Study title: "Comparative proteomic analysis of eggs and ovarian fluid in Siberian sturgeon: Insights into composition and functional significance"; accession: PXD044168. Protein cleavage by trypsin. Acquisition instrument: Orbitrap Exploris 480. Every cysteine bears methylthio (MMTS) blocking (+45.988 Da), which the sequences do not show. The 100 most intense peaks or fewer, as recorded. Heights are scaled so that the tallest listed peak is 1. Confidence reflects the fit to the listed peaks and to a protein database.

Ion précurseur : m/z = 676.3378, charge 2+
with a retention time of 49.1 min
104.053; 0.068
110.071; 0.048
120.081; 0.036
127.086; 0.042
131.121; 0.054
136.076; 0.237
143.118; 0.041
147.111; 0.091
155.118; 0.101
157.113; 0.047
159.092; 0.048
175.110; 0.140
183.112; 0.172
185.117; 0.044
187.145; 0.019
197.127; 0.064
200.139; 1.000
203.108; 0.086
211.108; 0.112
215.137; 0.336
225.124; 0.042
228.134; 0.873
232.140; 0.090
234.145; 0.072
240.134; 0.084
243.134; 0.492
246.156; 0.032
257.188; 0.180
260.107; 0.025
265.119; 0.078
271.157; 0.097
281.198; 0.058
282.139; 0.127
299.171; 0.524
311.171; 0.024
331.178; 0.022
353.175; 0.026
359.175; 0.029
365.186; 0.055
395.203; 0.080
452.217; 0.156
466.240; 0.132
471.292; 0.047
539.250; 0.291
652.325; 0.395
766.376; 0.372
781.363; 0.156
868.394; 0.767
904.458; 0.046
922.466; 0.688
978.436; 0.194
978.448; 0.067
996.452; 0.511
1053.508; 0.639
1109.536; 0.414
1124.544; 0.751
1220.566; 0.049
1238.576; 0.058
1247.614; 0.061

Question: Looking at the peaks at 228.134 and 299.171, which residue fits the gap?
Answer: A residue mass of 71.037, that of alanine (A), matches the observed gap of 71.037.

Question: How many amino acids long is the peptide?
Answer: Peptide length = 13 residues.

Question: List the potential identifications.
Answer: NLAMGVNLSSMSK
Est. probability: 0.99

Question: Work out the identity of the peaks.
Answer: 104.053 -> imm M, 147.111 -> y1, 200.139 -> a2, 211.108 -> b2-17, 228.134 -> b2, 234.145 -> y2, 260.107 -> int AMG, 299.171 -> b3, 359.175 -> int AMGV, 365.186 -> y3, 452.217 -> y4, 539.250 -> y5, 766.376 -> y7, 904.458 -> y9-18, 922.466 -> y9, 1053.508 -> y10, 1124.544 -> y11
Probably co-isolated: LEIQSEWAYGR/2 at m/z 676.34, with 232.140 -> y2, 243.134 -> b2, 395.203 -> y3, 466.240 -> y4, 652.325 -> y5, 781.363 -> y6, 868.394 -> y7, 996.452 -> y8, 1109.536 -> y9, 1238.576 -> y10